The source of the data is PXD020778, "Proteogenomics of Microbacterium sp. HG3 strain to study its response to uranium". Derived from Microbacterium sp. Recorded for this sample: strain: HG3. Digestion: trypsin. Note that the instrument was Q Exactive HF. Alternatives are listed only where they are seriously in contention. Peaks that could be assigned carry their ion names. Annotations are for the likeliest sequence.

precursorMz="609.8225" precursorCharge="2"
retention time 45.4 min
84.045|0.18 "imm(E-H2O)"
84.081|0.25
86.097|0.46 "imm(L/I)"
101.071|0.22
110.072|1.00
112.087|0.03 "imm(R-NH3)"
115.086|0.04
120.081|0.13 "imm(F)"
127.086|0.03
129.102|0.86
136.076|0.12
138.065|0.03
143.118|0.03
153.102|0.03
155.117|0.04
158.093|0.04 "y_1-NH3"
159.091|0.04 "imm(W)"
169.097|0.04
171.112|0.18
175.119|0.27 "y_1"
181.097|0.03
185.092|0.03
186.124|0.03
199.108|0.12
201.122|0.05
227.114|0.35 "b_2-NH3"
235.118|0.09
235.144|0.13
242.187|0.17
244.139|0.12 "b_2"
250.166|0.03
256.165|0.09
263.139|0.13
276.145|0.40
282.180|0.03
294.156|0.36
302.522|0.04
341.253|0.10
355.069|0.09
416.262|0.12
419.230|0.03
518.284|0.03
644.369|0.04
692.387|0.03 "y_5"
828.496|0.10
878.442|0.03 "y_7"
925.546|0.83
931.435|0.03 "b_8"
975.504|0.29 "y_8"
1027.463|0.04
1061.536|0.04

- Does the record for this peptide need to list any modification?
  No, none to report.

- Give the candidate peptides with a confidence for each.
  SRPGEFWALR
Estimated probability: 0.99
Other candidates: n/a